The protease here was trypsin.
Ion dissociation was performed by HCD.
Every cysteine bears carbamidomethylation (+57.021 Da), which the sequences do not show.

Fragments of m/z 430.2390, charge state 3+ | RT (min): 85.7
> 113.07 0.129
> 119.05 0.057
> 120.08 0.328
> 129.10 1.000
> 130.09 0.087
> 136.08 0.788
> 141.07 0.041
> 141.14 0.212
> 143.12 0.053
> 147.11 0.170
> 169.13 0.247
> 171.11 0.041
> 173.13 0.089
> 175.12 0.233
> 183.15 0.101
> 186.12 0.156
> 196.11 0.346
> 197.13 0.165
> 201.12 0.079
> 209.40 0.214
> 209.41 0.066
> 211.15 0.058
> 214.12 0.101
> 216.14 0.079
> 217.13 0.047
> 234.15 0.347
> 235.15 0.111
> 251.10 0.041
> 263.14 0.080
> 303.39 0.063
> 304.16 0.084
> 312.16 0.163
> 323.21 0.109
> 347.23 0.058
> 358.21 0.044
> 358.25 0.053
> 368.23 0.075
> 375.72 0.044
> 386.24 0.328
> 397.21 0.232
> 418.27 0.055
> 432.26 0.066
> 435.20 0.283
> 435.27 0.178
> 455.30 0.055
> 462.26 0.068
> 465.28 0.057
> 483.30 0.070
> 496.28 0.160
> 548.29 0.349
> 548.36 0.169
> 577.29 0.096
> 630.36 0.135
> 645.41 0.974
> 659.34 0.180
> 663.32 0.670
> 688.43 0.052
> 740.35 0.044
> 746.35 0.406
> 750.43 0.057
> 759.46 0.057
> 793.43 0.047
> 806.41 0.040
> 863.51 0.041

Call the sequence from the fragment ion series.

Precursor record: m/z 430.2390 | charge 3+ | neutral mass 1287.695 Da.

For the y series, read from the C-terminus and start from water plus a proton (19.018):
y1 147.11: +128.09 = K
y2 234.15: +87.04 = S
y3 397.21: +163.06 = Y
y4 496.28: +99.07 = V
y5 659.34: +163.06 = Y
y6 806.41: +147.07 = F
Delta (MH+ - last y): 482.29 = an unresolved gap

b ladder from the N-terminus, baseline proton = 1.007:
b2 186.12: +185.11 = a gap that fits G + K (order open)
b4 386.24: +200.12 = a gap that fits L/I + S, or T + V (order open)
b5 483.30: +97.06 = P
b6 630.36: +147.06 = F
b7 793.43: +163.07 = Y

What the steps support is [185.11][200.12]PFYVYSK; they leave the rest open.

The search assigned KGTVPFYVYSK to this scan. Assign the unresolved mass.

185.11 Da is KG, whose residues add up to 185.116.
200.12 Da is TV, whose residues add up to 200.116.
Calculated mass 1287.686 Da; observed 1287.695 Da.

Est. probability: 99%
Labelled peaks:
y1-H2O 129.10
imm. Y 136.08
y2 234.15
imm. F 120.08
b4 386.24
y3 397.21
y5 659.34
y1 147.11
y4 496.28
b2 186.12
b6 630.36
y1-NH3 130.09
y2-H2O 216.14
b4-H2O 368.23
b5 483.30
b5-H2O 465.28
a5 455.30
a4 358.25
b7 793.43
y6 806.41
Likely also present: DKGKHALIIYDDLSK (4+, m/z 429.74): y3 347.23, y4 462.26, y5 577.29, y6 740.35, b7 750.43, b8 863.51